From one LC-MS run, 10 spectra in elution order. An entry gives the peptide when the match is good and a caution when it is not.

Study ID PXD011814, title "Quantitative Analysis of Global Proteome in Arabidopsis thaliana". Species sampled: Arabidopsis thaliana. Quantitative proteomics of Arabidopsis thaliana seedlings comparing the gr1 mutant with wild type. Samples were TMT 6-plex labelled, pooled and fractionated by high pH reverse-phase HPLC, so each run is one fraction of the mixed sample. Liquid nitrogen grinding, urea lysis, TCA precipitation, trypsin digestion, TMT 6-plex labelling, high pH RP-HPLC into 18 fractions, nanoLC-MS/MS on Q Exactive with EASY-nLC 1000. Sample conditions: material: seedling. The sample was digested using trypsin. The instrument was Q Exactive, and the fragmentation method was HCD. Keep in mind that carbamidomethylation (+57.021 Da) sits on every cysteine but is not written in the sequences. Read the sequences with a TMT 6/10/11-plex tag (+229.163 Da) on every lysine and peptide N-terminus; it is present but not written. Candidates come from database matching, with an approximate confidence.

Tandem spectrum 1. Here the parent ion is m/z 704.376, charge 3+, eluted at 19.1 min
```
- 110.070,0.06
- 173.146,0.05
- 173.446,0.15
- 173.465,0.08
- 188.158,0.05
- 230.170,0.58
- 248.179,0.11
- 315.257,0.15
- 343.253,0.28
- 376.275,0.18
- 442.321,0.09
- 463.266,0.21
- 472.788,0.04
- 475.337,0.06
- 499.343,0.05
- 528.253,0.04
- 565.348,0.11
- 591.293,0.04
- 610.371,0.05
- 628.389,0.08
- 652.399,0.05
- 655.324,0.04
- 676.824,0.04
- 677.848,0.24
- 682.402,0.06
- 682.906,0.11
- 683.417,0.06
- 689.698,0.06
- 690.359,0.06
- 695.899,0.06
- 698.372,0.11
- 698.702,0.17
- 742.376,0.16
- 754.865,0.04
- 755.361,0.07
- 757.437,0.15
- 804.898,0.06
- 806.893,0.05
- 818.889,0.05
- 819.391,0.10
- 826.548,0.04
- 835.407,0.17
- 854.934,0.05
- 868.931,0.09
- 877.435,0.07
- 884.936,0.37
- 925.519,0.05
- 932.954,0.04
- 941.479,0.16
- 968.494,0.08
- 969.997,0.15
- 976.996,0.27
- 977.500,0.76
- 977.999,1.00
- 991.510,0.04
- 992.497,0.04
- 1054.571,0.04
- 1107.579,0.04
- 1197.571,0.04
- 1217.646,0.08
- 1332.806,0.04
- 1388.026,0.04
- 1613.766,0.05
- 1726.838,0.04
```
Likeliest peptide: not identified

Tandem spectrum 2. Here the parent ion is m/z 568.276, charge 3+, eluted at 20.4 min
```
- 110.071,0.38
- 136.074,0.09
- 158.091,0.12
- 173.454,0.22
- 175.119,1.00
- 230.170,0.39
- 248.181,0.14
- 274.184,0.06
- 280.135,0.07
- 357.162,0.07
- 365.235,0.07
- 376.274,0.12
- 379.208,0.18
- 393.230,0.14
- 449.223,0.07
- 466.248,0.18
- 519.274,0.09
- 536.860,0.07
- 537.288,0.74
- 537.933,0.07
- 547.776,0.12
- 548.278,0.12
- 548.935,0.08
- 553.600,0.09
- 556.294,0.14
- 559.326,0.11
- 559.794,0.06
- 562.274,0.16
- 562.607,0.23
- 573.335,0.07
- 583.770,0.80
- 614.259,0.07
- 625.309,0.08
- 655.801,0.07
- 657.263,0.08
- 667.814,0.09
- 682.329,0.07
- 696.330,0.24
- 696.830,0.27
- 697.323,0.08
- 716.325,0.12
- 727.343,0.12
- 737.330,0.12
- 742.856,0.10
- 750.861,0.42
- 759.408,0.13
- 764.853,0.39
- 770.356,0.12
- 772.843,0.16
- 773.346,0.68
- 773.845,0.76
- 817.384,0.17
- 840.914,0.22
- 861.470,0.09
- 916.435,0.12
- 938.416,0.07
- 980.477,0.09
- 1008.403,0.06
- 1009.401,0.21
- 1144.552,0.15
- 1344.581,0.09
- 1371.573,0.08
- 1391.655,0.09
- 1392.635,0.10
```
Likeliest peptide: YYCTVIDAPGHR plus a sodium ion in place of a proton (+21.982 Da), site not determined
Confidence: 0.90
Explained peaks: 110.071 -> imm(H); 136.074 -> imm(Y); 158.091 -> y1-17; 175.119 -> y1; 230.170 -> whole tag; 365.235 -> a1; 393.230 -> b1; 449.223 -> y4-17; 466.248 -> y4; 537.288 -> y5; 556.294 -> b2; 562.274 -> p-18^3; 562.607 -> p-17^3; 655.801 -> y11^2; 657.263 -> y6-17; 716.325 -> b3; 764.853 -> b11^2; 770.356 -> y7-17; 817.384 -> b4; 916.435 -> b5; 1391.655 -> b10

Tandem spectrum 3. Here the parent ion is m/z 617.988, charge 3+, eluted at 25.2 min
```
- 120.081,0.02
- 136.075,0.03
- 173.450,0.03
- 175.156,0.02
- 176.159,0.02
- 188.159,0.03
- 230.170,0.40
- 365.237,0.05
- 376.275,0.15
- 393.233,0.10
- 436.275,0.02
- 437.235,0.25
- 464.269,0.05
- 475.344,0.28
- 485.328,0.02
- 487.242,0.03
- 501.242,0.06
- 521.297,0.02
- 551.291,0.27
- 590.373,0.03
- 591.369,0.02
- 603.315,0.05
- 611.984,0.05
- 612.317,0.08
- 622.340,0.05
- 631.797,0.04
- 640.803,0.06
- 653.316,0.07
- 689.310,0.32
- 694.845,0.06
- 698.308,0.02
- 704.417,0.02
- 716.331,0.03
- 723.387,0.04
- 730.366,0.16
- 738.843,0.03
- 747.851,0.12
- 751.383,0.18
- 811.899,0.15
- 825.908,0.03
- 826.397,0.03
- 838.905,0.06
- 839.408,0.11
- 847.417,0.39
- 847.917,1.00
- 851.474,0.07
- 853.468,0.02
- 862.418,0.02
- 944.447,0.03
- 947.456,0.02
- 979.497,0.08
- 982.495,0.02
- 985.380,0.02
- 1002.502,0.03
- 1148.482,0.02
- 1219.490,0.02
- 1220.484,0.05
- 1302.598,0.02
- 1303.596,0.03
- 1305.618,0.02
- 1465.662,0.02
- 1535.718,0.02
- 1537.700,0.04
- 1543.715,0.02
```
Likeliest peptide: YAGTEVEFNDVK plus a sodium ion in place of a proton (+21.982 Da), site not determined
Confidence: 0.90
Explained peaks: 120.081 -> imm(F); 136.075 -> imm(Y); 230.170 -> whole tag; 365.237 -> a1; 376.275 -> y1; 393.233 -> b1; 436.275 -> a2; 464.269 -> b2; 475.344 -> y2; 521.297 -> b3; 551.291 -> y7^2; 590.373 -> y3; 611.984 -> p-18^3; 612.317 -> p-17^3; 622.340 -> b4; 694.845 -> y10^2; 704.417 -> y4; 723.387 -> a5; 730.366 -> y11^2; 751.383 -> b5; 851.474 -> y5; 1002.502 -> y6

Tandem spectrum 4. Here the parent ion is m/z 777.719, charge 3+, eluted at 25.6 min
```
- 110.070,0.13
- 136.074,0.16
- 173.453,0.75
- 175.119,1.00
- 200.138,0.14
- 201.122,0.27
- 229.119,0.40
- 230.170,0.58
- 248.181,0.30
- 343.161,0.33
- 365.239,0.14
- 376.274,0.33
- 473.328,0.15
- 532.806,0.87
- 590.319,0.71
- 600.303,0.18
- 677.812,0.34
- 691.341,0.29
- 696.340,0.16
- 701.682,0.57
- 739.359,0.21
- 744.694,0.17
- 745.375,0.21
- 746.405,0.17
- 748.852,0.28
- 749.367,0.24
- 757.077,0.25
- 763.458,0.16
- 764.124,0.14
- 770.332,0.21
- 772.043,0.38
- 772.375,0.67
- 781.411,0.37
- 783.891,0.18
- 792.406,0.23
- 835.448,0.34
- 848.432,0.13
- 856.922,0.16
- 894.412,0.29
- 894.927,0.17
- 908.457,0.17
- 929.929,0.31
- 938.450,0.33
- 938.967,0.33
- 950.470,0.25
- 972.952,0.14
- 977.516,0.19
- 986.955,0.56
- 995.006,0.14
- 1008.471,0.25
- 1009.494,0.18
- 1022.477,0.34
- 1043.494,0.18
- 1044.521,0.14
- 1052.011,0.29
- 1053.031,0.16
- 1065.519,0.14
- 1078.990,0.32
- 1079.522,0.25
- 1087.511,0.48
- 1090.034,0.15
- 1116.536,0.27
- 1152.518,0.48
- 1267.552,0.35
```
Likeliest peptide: no reliable match

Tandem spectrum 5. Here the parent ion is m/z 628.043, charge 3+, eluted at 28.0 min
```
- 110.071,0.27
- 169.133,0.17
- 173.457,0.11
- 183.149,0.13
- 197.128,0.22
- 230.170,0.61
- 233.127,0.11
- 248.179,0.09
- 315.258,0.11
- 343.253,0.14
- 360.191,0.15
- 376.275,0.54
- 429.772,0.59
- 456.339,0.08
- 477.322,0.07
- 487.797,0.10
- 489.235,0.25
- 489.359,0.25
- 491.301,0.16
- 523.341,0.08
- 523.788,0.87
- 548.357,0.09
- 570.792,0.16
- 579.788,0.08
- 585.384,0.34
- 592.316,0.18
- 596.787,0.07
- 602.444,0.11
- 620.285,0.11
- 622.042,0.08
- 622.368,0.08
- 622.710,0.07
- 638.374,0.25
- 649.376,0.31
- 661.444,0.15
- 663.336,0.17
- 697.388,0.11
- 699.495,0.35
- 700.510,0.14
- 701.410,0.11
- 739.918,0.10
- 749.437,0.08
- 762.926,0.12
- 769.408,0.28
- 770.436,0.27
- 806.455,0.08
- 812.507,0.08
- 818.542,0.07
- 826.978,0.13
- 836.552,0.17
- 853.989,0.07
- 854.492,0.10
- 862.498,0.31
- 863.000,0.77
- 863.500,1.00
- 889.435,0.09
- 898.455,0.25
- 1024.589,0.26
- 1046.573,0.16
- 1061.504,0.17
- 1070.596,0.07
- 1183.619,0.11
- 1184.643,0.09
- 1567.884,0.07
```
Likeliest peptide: ILEINPDHPIIK with a sodium ion in place of a proton (+21.982 Da); the site is not settled
Confidence: 0.90
Explained peaks: 110.071 -> imm(H); 230.170 -> whole tag; 315.258 -> a1; 343.253 -> b1; 376.275 -> y1; 456.339 -> b2; 489.359 -> y2; 585.384 -> b3; 592.316 -> b8^2; 602.444 -> y3; 622.042 -> p-18^3; 622.368 -> p-17^3; 649.376 -> y9^2; 697.388 -> b10^2; 699.495 -> y4; 770.436 -> y11^2; 812.507 -> b5; 836.552 -> y5; 1046.573 -> b7; 1070.596 -> y7; 1183.619 -> b8; 1184.643 -> y8

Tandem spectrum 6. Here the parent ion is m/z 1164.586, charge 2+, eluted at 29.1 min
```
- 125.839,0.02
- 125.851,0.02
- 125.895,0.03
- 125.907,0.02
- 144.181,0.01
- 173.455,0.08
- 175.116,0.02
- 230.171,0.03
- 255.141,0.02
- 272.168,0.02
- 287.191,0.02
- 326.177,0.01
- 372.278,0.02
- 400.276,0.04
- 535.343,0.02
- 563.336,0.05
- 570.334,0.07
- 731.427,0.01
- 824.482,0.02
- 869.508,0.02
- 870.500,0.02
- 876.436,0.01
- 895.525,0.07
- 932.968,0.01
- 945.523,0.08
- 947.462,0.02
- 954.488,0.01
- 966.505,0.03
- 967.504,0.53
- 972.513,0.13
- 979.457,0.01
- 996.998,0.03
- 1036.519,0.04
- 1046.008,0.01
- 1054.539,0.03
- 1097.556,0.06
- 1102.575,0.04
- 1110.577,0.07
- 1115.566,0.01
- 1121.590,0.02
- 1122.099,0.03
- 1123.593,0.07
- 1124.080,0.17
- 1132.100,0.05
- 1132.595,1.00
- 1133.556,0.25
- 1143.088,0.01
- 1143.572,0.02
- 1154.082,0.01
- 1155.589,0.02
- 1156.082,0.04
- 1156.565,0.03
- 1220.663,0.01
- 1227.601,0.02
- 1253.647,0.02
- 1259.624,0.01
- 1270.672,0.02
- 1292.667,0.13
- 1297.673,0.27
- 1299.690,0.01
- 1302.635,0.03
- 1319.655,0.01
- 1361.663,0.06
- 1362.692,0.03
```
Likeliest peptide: GIYPAVDPLDSTSTM[Oxidation]LQPR + a sodium ion in place of a proton (+21.982 Da) (site open)
Confidence: 0.40
Explained peaks: 175.116 -> y1; 230.171 -> whole tag; 255.141 -> y2-17; 272.168 -> y2; 287.191 -> b1; 372.278 -> a2; 400.276 -> b2; 535.343 -> a3; 563.336 -> b3; 731.427 -> b5; 967.504 -> b7; 972.513 -> y9-64; 1036.519 -> y9; 1155.589 -> p-18^2; 1156.082 -> p-17^2; 1292.667 -> b10; 1297.673 -> y12-64; 1361.663 -> y12

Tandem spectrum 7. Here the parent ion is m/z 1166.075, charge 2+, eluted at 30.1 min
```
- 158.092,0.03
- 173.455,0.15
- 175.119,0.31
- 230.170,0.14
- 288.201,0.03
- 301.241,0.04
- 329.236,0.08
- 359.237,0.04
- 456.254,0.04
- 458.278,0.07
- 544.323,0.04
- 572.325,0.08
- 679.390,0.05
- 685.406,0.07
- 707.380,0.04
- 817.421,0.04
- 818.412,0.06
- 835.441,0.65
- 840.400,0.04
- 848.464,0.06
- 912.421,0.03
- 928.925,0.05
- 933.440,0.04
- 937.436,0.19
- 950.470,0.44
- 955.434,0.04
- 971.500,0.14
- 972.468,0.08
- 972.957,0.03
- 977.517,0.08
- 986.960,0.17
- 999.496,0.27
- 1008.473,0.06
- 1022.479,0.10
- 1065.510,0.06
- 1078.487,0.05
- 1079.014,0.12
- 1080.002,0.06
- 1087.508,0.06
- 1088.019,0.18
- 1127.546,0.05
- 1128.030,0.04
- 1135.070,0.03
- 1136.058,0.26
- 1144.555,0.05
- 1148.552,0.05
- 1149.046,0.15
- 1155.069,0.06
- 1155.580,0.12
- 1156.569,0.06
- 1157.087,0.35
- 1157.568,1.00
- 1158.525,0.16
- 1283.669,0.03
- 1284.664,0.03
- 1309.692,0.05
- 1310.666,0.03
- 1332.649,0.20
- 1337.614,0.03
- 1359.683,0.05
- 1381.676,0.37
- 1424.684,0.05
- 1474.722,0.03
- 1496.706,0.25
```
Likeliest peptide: VENLYEGPLDDQYANAIR with a sodium ion in place of a proton (+21.982 Da) (unlocalised)
Confidence: 0.90
Explained peaks: 158.092 -> y1-17; 175.119 -> y1; 230.170 -> whole tag; 288.201 -> y2; 301.241 -> a1; 329.236 -> b1; 359.237 -> y3; 456.254 -> y4-17; 458.278 -> b2; 544.323 -> y5; 572.325 -> b3; 685.406 -> b4; 707.380 -> y6; 818.412 -> y7-17; 835.441 -> y7; 848.464 -> b5; 928.925 -> y16-17^2; 933.440 -> y8-17; 937.436 -> y16^2; 950.470 -> y8; 971.500 -> a6; 999.496 -> b6; 1065.510 -> y9; 1157.087 -> p-18^2; 1157.568 -> p-17^2; 1332.649 -> y12; 1381.676 -> b10; 1496.706 -> b11

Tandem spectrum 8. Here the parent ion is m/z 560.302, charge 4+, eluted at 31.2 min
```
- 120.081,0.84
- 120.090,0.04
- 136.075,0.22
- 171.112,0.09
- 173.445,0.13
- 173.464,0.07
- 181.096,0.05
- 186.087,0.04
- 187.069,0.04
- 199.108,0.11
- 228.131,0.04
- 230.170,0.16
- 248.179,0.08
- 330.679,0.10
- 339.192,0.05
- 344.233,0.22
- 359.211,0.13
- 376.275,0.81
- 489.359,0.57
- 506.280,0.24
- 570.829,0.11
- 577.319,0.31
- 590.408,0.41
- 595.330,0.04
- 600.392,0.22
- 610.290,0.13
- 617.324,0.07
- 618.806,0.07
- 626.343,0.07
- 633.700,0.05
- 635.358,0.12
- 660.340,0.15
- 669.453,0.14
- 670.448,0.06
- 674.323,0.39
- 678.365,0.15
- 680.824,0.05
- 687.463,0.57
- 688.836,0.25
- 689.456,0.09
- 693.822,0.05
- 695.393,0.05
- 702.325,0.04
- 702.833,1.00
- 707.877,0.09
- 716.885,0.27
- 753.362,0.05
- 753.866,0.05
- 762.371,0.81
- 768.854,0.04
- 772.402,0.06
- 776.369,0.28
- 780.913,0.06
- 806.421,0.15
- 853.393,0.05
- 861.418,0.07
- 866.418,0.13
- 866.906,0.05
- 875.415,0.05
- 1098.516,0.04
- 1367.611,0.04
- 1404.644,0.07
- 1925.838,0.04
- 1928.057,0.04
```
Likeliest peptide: unassigned

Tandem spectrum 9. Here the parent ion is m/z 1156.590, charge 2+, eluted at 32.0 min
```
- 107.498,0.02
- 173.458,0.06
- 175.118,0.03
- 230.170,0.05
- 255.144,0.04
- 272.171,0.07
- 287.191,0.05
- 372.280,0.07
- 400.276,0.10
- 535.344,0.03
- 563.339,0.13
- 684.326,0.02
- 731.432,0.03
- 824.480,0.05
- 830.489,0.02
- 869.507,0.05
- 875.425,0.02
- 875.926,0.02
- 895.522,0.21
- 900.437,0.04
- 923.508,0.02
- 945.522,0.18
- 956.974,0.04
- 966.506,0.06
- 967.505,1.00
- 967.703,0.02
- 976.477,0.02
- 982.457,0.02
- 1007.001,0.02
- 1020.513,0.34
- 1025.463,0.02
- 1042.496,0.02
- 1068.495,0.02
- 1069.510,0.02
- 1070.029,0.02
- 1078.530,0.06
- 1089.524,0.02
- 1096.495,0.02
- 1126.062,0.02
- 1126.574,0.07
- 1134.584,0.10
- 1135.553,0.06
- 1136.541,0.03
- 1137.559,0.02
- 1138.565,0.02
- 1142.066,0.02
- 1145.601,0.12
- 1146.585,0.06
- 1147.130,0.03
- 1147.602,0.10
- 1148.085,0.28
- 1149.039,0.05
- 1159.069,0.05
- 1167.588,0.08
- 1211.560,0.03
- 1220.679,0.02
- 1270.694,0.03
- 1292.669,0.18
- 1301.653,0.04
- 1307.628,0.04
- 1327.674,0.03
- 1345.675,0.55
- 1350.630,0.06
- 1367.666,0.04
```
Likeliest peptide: GIYPAVDPLDSTSTMLQPR with a sodium ion in place of a proton (+21.982 Da); the site is not settled
Confidence: 0.90
Explained peaks: 175.118 -> y1; 230.170 -> whole tag; 255.144 -> y2-17; 272.171 -> y2; 287.191 -> b1; 372.280 -> a2; 400.276 -> b2; 535.344 -> a3; 563.339 -> b3; 731.432 -> b5; 830.489 -> b6; 875.425 -> y16^2; 875.926 -> y16^2 13C; 967.505 -> b7; 1020.513 -> y9; 1135.553 -> y10; 1148.085 -> p-17^2; 1292.669 -> b10; 1327.674 -> y12-18; 1345.675 -> y12

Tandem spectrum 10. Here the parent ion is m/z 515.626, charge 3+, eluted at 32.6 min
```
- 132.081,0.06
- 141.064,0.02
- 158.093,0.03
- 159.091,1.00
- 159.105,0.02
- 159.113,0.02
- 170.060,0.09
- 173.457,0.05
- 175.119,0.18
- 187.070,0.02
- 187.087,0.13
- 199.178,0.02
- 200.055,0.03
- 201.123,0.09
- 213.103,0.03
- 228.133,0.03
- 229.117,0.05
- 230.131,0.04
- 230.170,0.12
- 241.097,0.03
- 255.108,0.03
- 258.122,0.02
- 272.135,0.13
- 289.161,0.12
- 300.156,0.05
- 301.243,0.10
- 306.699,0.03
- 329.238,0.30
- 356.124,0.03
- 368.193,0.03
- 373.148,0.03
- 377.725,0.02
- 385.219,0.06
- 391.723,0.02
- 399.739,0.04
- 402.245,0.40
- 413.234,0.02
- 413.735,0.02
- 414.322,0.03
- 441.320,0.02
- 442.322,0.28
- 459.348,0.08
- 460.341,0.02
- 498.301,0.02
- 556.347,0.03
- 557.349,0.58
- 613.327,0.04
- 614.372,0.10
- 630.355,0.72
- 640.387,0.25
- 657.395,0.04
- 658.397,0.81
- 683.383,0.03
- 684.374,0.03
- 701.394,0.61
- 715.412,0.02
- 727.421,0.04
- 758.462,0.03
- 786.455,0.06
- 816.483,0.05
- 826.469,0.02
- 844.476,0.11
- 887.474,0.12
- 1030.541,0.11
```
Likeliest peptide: VIN[Deamidated]TWADIINR
Confidence: 0.99
Order taken from the database: none
Explained peaks: 158.093 -> y1-17; 159.091 -> imm(W); 175.119 -> y1; 187.070 -> AD internal; 201.123 -> IN[Deamidated]-28 internal; 228.133 -> IN internal; 229.117 -> IN[Deamidated] internal; 230.131 -> WA-28 internal; 230.170 -> whole tag; 258.122 -> WA internal; 272.135 -> y2-17; 289.161 -> y2; 300.156 -> ADI internal; 301.243 -> a1; 329.238 -> b1; 373.148 -> WAD internal; 385.219 -> y3-17; 402.245 -> y3; 442.322 -> b2; 498.301 -> y4-17; 557.349 -> b3; 613.327 -> y5-17; 630.355 -> y5; 640.387 -> b4-18; 658.397 -> b4; 683.383 -> y6-18; 701.394 -> y6; 816.483 -> a5; 826.469 -> b5-18; 844.476 -> b5; 887.474 -> y7; 1030.541 -> b7